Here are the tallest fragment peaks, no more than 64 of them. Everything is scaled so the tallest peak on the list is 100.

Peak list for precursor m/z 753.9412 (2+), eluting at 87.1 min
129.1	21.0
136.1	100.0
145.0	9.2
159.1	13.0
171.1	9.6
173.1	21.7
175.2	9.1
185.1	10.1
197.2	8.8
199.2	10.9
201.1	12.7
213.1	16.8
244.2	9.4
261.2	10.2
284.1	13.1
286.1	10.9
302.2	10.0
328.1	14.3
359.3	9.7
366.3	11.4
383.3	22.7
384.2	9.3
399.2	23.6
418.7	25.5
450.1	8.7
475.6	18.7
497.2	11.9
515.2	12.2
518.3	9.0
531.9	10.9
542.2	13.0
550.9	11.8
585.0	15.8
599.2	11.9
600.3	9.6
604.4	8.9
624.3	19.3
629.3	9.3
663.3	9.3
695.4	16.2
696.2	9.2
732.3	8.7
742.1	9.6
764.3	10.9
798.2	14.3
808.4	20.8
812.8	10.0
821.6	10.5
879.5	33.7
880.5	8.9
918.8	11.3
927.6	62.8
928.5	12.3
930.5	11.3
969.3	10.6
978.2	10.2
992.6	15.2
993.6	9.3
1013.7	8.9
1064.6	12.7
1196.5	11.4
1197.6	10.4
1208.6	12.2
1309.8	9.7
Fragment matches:
175.2 y1
624.3 y6
695.4 y7
808.4 y8
879.5 y9
992.6 y10
302.2 b3
515.2 b6
171.1 b2-H2O
284.1 b3-H2O
497.2 b6-H2O
696.2 y7 isotope
880.5 y9 isotope
993.6 y10 isotope
Leading candidate: STIAAALALALAAHGR 0.99
PTMs: none; Calculated monoisotopic mass: 1505.8678 Da; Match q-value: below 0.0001; Species: Mycolicibacterium smegmatis; Precursor neutral mass: 1505.868 Da

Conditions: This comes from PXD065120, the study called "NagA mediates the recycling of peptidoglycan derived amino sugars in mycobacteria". The sample was prepared from Mycolicibacterium smegmatis. Recorded for this sample: material: whole cells; medium: Middlebrook 7H9; time: mid-exponential phase (OD600 0.8); genotype: wild type. Proteins were digested with trypsin. The instrument was Orbitrap Fusion. MS2 resolution: low (0.5 m/z tolerance).